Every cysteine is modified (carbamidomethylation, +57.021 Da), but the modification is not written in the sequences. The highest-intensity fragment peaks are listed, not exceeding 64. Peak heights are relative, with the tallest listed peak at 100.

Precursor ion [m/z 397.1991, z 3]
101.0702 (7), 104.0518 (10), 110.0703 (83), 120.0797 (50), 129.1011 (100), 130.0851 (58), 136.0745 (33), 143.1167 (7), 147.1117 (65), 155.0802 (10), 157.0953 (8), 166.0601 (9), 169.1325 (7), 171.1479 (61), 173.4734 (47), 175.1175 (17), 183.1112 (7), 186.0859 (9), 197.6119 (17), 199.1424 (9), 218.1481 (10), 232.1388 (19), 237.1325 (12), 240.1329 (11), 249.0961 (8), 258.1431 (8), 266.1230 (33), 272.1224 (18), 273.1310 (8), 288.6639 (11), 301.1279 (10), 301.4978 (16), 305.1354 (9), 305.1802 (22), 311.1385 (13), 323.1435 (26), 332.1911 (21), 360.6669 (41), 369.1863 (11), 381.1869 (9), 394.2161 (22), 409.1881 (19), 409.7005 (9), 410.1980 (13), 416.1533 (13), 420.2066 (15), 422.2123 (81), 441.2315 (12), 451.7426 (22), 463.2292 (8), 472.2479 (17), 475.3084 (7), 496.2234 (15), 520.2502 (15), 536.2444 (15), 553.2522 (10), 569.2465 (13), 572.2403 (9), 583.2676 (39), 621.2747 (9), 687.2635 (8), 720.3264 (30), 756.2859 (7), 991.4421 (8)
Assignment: VVGDVHYDSAK 99%
PTMs: none
Chemical formula: C52H80N14O18
Monoisotopic mass: 1188.5775 Da
Precursor error: -1.7 ppm
Bond coverage: 8 of 10
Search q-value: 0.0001
Source protein: Glycoprotein hormones alpha chain (ROHU_006171, A0A498MS17)
Residues: 480-490
Taxon: Labeo rohita
Neutral mass: 1188.575 Da
Identified fragments: y1 (147.1117), y2 (218.1481), y3 (305.1802), y4 (420.2066), y5 (583.2676), y6 (720.3264), y6++ (360.6669), y7++ (410.1980), y9 (991.4421), y9++ (496.2234), b2 (199.1424), y1-H2O (129.1011), y1-NH3 (130.0851), a2 (171.1479), internal-VGD (272.1224), internal-HYD (416.1533), immonium H (110.0703), immonium Y (136.0745)

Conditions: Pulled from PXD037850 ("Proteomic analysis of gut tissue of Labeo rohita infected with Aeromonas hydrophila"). Sample organism: Labeo rohita. Recorded for this sample: material: intestine tissue; treatment: vehicle (PBS injection); time: 48 hours post infection. The peptides come from proteins digested with trypsin. The spectra come from Orbitrap Fusion, and fragmentation was by HCD.